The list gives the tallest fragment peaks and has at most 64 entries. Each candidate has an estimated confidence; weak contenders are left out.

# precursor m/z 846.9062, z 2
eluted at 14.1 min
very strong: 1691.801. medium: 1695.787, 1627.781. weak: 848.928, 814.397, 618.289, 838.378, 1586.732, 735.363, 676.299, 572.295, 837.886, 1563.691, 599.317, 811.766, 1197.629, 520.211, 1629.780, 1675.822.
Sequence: SELGDGGDKVYPYHR
P(correct): 60%
Measured neutral mass: 1691.798 Da
Fragment assignments: 572.295 = y4, 735.363 = y5, 837.886 = precursor-H2O^2, 838.378 = precursor-NH3^2

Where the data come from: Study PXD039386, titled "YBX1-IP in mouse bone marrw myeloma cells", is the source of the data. Source species: Mus musculus. Sample conditions: material: bone marrow myeloma cells; treatment: immunoprecipitation with anti-YBX1 antibody; extract: YBX1 immunoprecipitate, in-gel trypsin digest. The peptides come from proteins digested with trypsin. Run on Q Exactive HF, fragmented with CID.